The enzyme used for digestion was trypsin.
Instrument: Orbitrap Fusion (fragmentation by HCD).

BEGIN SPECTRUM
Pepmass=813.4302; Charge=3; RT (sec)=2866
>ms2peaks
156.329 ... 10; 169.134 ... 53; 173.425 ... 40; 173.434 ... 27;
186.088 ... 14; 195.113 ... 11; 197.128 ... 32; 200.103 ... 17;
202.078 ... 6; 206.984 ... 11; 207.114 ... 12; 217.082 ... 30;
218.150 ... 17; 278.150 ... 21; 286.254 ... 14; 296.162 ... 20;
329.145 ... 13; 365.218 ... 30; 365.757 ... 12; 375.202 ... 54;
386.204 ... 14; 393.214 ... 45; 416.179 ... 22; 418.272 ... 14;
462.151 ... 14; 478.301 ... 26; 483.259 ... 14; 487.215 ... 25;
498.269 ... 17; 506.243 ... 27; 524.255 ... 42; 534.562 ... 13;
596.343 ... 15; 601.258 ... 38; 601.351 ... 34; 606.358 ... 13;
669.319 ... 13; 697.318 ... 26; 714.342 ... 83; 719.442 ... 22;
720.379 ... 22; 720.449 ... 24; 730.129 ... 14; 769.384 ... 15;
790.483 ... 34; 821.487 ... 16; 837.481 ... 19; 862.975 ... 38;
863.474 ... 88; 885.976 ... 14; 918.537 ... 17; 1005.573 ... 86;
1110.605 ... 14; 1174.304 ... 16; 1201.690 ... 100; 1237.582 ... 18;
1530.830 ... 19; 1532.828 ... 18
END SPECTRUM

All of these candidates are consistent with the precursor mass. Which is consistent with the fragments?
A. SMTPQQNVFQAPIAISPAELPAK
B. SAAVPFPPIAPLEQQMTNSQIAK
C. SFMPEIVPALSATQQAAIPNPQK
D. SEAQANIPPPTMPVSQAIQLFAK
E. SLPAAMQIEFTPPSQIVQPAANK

SEAQANIPPPTMPVSQAIQLFAK, candidate D.

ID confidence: 0.99
Fragment assignments: 169.134 int(PV-CO), 186.088 int(AN), 195.113 int(PP), 197.128 int(PV), 200.103 int(AQ), 217.082 b2, 218.150 y2, 278.150 int(PPT-H2O), 296.162 int(PPT), 329.145 int(EAQ), 365.218 y3, 386.204 int(VSQA), 393.214 int(PPPT), 416.179 b4, 478.301 y4, 483.259 int(PVSQA), 487.215 b5, 524.255 int(PPPTM), 596.343 int(PVSQAI), 601.258 b6, 601.351 y11++, 606.358 y5, 697.318 b7-NH3, 714.342 b7, 719.442 y6, 790.483 y7, 862.975 y16++, 918.537 y8, 1005.573 y9, 1201.690 y11, 1237.582 b12, 1530.830 y14